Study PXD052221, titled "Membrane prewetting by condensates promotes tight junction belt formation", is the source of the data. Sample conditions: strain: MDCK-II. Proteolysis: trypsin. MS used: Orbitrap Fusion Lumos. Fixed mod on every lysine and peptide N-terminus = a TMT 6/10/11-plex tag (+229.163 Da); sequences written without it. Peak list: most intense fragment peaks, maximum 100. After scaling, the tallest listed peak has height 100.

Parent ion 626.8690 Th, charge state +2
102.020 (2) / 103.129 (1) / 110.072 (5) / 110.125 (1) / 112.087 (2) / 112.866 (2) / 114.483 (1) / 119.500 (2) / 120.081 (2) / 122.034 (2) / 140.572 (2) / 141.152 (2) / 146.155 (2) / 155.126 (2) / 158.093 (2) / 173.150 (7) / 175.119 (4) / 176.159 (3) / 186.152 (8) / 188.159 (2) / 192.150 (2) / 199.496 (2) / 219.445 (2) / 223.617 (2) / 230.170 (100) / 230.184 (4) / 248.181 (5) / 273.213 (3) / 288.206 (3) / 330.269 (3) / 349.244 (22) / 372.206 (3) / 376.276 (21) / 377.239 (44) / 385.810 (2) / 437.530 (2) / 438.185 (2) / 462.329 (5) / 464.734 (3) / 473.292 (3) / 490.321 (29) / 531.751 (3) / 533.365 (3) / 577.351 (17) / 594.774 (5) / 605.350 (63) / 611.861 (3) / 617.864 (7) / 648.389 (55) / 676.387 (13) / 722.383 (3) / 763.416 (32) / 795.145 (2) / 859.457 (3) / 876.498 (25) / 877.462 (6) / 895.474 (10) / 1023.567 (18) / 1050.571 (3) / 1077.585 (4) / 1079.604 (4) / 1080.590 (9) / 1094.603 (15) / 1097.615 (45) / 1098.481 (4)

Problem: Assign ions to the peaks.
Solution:
376.276: y1 +K
577.351: y3 +SN
648.389: y4 +A
876.498: y6 +ID
377.239: b1 +F
490.321: b2 +I
605.350: b3 +D
676.387: b4 +A
763.416: b5 +S
877.462: b6 +N
473.292: y2-NH3
859.457: b6-H2O
349.244: a1
462.329: a2
617.864: precursor-H2O(2+)
120.081: imm. F
230.170: whole tag

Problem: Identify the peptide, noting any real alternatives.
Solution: FIDASNK
Est. probability: 0.99

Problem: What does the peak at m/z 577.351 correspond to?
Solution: The identity of the m/z 577.351 peak is y3: the last 3 residues (SNK), charge 1+.

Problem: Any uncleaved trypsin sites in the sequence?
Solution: None present.